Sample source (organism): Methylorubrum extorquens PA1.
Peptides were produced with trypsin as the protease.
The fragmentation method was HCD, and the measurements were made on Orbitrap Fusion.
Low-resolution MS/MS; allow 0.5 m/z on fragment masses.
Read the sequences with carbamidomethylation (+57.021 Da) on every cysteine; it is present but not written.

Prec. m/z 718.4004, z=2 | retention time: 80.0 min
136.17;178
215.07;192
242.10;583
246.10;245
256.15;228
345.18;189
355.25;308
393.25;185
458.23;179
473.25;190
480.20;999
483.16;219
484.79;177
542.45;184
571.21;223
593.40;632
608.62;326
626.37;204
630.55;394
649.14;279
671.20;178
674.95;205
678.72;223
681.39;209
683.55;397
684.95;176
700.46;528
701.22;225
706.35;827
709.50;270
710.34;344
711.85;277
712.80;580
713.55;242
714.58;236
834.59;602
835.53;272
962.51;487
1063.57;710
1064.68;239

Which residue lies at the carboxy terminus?
R = arginine.

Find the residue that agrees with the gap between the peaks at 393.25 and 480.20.
Gap 86.95: serine (S), residue mass 87.03.

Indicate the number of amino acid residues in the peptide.
The peptide is 13 residues long.

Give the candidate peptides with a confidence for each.
ASTLTQQLLSFAR
Assignment confidence: firm

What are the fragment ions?
242.10 b3-H2O | 246.10 y2 | 345.18 a4 | 355.25 b4-H2O | 393.25 y3 | 480.20 y4 | 593.40 y5 | 706.35 y6 | 709.50 p-H2O++ | 710.34 p-NH3++ | 834.59 y7 | 835.53 y7 isotope | 962.51 y8 | 1063.57 y9 | 1064.68 y9 isotope

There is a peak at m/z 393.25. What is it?
m/z 393.25 corresponds to y3, i.e. the last 3 residues (FAR), charge 1+.

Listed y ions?
y2, y3, y4, y5, y6, y7, y8 and y9.

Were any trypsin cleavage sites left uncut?
None.

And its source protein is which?
histidine kinase (KEC54_17380, A0AAX3WBG0), residues 216 to 228; number of other genes with the same peptide: 2.